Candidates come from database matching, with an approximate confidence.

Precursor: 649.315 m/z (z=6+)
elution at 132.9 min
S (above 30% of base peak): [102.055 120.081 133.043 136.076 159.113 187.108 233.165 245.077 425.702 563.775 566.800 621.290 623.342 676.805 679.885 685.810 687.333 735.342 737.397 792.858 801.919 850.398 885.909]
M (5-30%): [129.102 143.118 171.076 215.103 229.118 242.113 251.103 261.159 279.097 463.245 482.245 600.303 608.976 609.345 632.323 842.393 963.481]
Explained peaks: 463.245: y3 +C[Carbamidomethyl]RK, 600.303: y4 +H, 687.333: y5 +S, 850.398: y6 +Y, 425.702: y6^2+, 963.481: y7 +I, 482.245: y7^2+, 563.775: y8^2+ +Y, 621.290: y9^2+ +D, 685.810: y10^2+ +E, 735.342: y11^2+ +V, 792.858: y12^2+ +D, 842.393: y13^2+ +V, 885.909: y14^2+ +S, 261.159: b2 +LF, 566.800: b9^2+, 623.342: b10^2+ +I, 679.885: b11^2+ +L, 737.397: b12^2+ +D, 801.919: b13^2+ +E, 129.102: y1-H2O, 676.805: y10-H2O^2+, 233.165: a2, 159.113: int. VS-CO, 187.108: int. VS, 215.103: int. VD, 229.118: int. LD, 245.077: int. DE, 251.103: int. YS, 279.097: int. DY, 102.055: E immonium, 120.081: F immonium, 133.043: C(cam) immonium, 136.076: Y immonium
Proposed peptide: LFYHKPQFAILDEC[Carbamidomethyl]TSAVSVDVEDYIYSHC[Carbamidomethyl]RK 0.99
Mods: carbamidomethylation on C14 and carbamidomethylation on C30 | Formula: C175H260N44O53S2 | Monoisotopic mass: 3889.8444 Da | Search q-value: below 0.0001 | From protein: ATP-binding cassette sub-family D member 3 (Abcd3, P55096) | Protein positions: 584-615 | Observed mass: 3889.846 Da | Stretches of unproven order: L1-F2, Y3-A9, C14-V18, C30-K32

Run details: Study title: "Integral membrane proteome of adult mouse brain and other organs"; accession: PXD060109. The origin of the sample is Mus musculus. Sample conditions: genotype: wild type; material: intestine; extract: integral membrane fraction (carbonate-extracted); time: adult. Digestion of the proteins employed trypsin.